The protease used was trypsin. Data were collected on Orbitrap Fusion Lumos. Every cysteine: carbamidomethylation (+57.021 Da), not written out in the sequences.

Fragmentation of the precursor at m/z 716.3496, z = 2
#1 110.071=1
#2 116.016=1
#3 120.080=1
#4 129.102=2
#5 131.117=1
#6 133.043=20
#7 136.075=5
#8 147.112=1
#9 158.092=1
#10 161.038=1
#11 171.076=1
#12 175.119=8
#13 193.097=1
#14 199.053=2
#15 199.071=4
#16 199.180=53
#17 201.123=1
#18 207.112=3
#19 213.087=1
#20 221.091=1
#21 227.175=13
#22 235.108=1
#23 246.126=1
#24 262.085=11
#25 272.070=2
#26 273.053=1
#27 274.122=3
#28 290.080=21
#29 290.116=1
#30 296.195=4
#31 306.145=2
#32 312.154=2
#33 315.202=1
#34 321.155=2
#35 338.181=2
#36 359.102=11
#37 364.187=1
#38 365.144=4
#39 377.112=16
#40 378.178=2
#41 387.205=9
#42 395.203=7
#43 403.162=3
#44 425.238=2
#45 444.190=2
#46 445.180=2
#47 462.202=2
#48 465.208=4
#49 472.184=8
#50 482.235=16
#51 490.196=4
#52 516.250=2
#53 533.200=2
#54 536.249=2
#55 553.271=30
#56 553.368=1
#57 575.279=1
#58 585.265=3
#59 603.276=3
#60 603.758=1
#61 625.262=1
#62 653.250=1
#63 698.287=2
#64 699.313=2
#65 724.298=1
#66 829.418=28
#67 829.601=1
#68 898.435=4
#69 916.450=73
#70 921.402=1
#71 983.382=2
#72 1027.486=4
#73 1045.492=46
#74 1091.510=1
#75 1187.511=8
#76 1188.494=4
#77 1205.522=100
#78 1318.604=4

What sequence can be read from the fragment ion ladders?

In neutral form, the 2+ precursor at m/z 716.3496 has a mass of 1430.685 Da.

Reading from the C-terminal end, the y series starts at water plus a proton (19.018):
y1 175.119: +156.101 = R
y2 338.181: +163.062 = Y
y3 395.203: +57.022 = G
y4 482.235: +87.032 = S
y5 553.271: +71.036 = A
y7 829.418: +276.147 = possibly L/I + Y
y8 916.450: +87.032 = S
y9 1045.492: +129.042 = E
y10 1205.522: +160.030 = C(+57.02)
y11 1318.604: +113.082 = L/I
Subtract the last y ion from the whole peptide (MH+): 113.09 = L/I

Series: b; read from: N-terminus; start: a proton (1.007):
b2 227.175: +226.168 = possibly L/I + L/I
b3 387.205: +160.030 = C(+57.02)
b4 516.250: +129.045 = E
b5 603.276: +87.026 = S

Combined: LLCES{276.147}ASGYR. These steps give only the mass of each gap. Read L as L or I.

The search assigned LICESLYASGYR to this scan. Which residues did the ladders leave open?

LY weighs 276.147, for the gap of 276.147.
The peptide's calculated mass is 1430.686 Da.

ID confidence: 99%
Peak labels: y1 175.119; y2 338.181; y3 395.203; y4 482.235; y5 553.271; y7 829.418; y8 916.450; y9 1045.492; y10 1205.522; y11 1318.604; b2 227.175; b3 387.205; b4 516.250; b5 603.276; y1-NH3 158.092; y2-NH3 321.155; y3-NH3 378.178; y4-NH3 465.208; y5-NH3 536.249; y6-NH3 699.313; y8-H2O 898.435; y9-H2O 1027.486; y10-H2O 1187.511; y10-NH3 1188.494; b5-H2O 585.265; a2 199.180; internal-GY-CO 193.097; internal-SL 201.123; internal-YA-CO 207.112; internal-GY 221.091; internal-YA 235.108; internal-IC-CO 246.126; internal-CE-CO 262.085; internal-CE-H2O 272.070; internal-IC 274.122; internal-CE 290.080; internal-CES-H2O 359.102; internal-SLY 364.187; internal-CES 377.112; internal-ICE 403.162; internal-ICES 490.196; Imm-C(cam) 133.043; Imm-Y 136.075